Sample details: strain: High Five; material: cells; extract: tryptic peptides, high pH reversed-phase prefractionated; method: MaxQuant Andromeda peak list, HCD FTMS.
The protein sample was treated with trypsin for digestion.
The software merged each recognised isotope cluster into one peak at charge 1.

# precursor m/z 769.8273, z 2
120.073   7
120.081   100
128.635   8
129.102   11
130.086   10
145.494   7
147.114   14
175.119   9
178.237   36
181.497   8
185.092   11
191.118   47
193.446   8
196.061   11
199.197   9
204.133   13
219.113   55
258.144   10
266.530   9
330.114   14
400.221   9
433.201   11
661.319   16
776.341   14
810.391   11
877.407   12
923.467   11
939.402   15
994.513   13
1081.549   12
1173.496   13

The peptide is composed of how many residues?
The peptide is 13 residues long.

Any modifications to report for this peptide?
Yes, specifically oxidation on M5.

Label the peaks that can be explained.
147.114: y1+ | 204.133: y2+ | 433.201: y4+ | 661.319: y6+ | 776.341: y7+ | 939.402: y8+ | 1173.496: y10+ | 219.113: b2+ | 129.102: y1-H2O+ | 130.086: y1-NH3+ | 191.118: a2+ | 120.081: imm. F

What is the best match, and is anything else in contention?
FAFSM(+15.99)YDLDNDGK (prob. 99%)

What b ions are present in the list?
b2.

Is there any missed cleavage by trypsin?
No missed sites.

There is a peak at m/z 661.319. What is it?
m/z 661.319 is assigned as y6+, that is, the last 6 residues (LDNDGK), charge 1+.

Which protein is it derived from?
Calcineurin B homologous protein 1 (LOC118275693, A0A9R0EPT4, Spodoptera frugiperda), residues 111 to 123; the same sequence is also encoded elsewhere (other genes: 2).